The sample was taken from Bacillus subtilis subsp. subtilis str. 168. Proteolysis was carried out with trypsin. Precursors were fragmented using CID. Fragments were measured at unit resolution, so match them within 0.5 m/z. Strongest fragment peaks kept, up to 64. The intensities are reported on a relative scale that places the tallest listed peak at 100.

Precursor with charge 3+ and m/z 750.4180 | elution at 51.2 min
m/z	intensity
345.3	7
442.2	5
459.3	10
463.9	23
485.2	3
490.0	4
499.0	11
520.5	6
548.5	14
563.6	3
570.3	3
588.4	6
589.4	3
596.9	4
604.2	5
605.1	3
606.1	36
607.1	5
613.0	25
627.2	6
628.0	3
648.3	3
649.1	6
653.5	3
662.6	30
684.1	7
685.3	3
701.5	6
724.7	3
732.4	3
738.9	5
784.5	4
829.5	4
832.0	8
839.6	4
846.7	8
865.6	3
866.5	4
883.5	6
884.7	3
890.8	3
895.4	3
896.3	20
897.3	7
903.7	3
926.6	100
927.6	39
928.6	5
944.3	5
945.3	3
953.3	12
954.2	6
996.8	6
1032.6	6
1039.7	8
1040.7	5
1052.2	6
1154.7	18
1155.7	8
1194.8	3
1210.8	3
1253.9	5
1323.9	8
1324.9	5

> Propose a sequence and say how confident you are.
QKELADVVLVDIPQLENPTK, 0.99

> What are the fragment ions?
345.3 = y3; 459.3 = y4; 588.4 = y5; 701.5 = y6; 829.5 = y7; 926.6 = y8; 463.9 = y8²⁺; 1039.7 = y9; 1154.7 = y10; 1253.9 = y11; 684.1 = y12²⁺; 784.5 = b7; 883.5 = b8; 499.0 = b9²⁺; 548.5 = b10²⁺; 1210.8 = b11; 606.1 = b11²⁺; 1323.9 = b12; 662.6 = b12²⁺; 896.3 = b16²⁺; 953.3 = b17²⁺; 865.6 = b8-H2O; 589.4 = y5 M+1; 927.6 = y8 M+1; 1040.7 = y9 M+1; 1155.7 = y10 M+1; 1324.9 = b12 M+1

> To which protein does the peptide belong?
Malate dehydrogenase (mdh, P49814), residues 26 to 45.

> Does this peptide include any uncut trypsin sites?
Cleavage did not occur after K2; the total is 1.